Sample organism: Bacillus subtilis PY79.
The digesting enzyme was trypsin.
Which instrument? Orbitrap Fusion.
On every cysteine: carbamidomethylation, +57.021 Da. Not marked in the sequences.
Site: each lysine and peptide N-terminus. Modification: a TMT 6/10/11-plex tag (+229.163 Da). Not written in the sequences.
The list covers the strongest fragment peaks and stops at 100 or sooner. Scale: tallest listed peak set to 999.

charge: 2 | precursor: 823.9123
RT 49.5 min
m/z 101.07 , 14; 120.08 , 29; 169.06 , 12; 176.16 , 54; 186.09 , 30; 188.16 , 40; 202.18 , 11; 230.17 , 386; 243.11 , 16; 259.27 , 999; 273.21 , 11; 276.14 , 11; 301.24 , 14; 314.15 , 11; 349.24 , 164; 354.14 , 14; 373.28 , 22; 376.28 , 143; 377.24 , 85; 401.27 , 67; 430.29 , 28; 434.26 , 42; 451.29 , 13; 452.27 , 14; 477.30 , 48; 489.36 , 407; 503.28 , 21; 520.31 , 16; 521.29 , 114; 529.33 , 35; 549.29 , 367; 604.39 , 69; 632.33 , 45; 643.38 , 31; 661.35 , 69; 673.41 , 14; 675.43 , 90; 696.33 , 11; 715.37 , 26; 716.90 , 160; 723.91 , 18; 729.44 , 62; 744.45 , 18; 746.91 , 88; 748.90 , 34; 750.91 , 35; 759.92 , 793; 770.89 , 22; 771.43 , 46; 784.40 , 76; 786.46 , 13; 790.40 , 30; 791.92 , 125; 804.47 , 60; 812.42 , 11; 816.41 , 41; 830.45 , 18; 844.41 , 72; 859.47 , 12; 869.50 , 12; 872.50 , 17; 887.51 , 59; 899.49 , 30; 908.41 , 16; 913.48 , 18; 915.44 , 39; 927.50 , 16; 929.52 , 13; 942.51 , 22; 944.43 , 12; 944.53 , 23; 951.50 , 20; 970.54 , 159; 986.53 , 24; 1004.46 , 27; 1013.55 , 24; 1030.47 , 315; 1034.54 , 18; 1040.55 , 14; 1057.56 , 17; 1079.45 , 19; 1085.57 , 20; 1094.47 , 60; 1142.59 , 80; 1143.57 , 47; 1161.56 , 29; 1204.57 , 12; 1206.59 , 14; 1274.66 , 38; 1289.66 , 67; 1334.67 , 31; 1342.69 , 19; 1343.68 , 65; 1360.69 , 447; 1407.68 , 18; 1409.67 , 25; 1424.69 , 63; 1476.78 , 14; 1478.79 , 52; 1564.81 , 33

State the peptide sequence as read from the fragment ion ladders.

Taking the precursor at m/z 823.9123 with its charge of 2+, we get a neutral mass of 1645.810 Da.

The y-ion series, read from the C-terminus, with a start of 19.018 (water plus a proton):
y1 376.28: +357.26 = K(+229.16)
y2 489.36: +113.08 = L/I
y3 604.39: +115.03 = D
y4 675.43: +71.04 = A
y5 804.47: +129.04 = E
y6 951.50: +147.03 = M(+15.99)
Intact peptide (MH+) less the final y ion: 695.32 = an open gap

b ions, from the N-terminus, starting at a proton (1.007):
b1 377.24: +376.23 = F with the terminal +229.16
b2 434.26: +57.02 = G
b3 549.29: +115.03 = D
b4 696.33: +147.04 = M(+15.99)

The peptide FGDM(ox)M(ox)EADLK is the match, with a theoretical mass of 1645.810 Da. The ladders do not distinguish L from I.

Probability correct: 99%
Labelled peaks: y1 376.28, y2 489.36, y3 604.39, y4 675.43, y5 804.47, y6 951.50, b1 377.24, b2 434.26, b3 549.29, b4 696.33, y5-H2O 786.46, y6-CH4SO 887.51, y7-CH4SO 1034.54, y9-CH4SO 1206.59, b4-CH4SO 632.33, b6-CH4SO 908.41, b8-CH4SO 1094.47, a1 349.24, a3 521.29, prec-CH4SO^2 791.92, F immonium 120.08, cleaved tag 230.17